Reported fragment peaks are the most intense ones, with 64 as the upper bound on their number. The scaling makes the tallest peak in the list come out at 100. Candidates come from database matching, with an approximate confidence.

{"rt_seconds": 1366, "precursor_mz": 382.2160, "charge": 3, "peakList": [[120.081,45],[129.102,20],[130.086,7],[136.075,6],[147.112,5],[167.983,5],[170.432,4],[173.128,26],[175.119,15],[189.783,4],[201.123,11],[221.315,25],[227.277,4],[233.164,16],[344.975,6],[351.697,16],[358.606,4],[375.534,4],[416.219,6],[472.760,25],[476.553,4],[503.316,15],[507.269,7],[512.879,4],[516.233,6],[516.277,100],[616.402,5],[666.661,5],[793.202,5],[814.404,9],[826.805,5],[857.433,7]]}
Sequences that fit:
- LSELEQ[Deamidated]LRR | more likely than not
- VTELERELR | less likely
- LSINKPTSER | less likely
Precursor neutral mass: 1143.626 Da
Ion assignments under the best match:
m/z 175.12: y1
m/z 351.70: y5++
m/z 472.76: y7++
m/z 516.28: y8++
m/z 201.12: b2
m/z 507.27: y8-H2O++
m/z 173.13: a2

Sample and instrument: The sample was taken from Homo sapiens. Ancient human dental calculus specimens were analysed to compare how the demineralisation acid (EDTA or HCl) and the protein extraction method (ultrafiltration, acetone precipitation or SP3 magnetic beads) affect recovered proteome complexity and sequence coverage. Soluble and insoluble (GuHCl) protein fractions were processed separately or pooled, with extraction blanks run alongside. Conditions of this sample: material: ancient dental calculus. Proteolysis: trypsin.